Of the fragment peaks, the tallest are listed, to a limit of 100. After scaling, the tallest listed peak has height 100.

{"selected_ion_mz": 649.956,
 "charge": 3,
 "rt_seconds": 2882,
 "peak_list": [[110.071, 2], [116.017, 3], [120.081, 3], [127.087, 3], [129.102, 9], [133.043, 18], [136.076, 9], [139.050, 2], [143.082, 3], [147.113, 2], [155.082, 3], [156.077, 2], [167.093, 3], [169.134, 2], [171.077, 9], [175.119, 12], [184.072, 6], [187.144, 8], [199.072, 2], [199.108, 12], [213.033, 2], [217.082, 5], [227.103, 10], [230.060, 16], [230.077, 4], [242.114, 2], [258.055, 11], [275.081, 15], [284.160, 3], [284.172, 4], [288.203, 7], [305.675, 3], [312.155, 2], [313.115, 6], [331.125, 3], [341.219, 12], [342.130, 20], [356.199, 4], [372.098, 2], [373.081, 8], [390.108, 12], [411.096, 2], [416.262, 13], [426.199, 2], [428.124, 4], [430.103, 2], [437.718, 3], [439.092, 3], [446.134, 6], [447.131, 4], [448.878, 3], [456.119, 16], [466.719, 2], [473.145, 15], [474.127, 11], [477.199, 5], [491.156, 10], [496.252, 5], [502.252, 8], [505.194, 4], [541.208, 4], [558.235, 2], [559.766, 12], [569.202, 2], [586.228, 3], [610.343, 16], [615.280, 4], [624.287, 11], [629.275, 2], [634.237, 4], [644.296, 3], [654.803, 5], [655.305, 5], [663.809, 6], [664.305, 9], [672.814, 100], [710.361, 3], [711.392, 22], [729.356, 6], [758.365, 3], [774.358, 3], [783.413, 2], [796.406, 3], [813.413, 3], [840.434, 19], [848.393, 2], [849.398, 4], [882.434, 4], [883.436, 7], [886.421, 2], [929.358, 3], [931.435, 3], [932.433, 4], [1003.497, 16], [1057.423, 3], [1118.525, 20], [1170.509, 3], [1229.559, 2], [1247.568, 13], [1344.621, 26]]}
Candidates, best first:
1) C(cam)NDTIPEDYETH(cam)QLR (highly likely, 90%)
PTMs: carbamidomethylation on C1 and carbamidomethylation on H12
Theoretical neutral mass: 1946.8429 Da
Bond coverage: 13 of 14
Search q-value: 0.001
Source protein: Cartilage oligomeric matrix protein (COMP, P49747)
Residues: 741-755
Organism: Homo sapiens
Neutral mass: 1946.846 Da
Peak annotations:
175.119	y1
288.203	y2
416.262	y3
610.343	y4
305.675	y4^2
711.392	y5
356.199	y5^2
840.434	y6
1003.497	y7
502.252	y7^2
1118.525	y8
559.766	y8^2
1247.568	y9
624.287	y9^2
1344.621	y10
672.814	y10^2
729.356	y11^2
275.081	b2
390.108	b3
491.156	b4
1229.559	y9-H2O
615.280	y9-H2O^2
663.809	y10-H2O^2
664.305	y10-NH3^2
258.055	b2-NH3
372.098	b3-H2O
373.081	b3-NH3
473.145	b4-H2O
474.127	b4-NH3
586.228	b5-H2O
133.043	a1
199.072	internal DT-H2O
199.108	internal PE-CO
217.082	internal DT
227.103	internal PE
230.077	internal ND
313.115	internal NDT-H2O
331.125	internal NDT
342.130	internal PED
505.194	internal PEDY
634.237	internal PEDYE
110.071	Imm-H
136.076	Imm-Y

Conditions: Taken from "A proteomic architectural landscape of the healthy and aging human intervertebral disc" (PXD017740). Sample origin: Homo sapiens. Digest: trypsin. MS/MS on Orbitrap Fusion Lumos, fragmentation by HCD.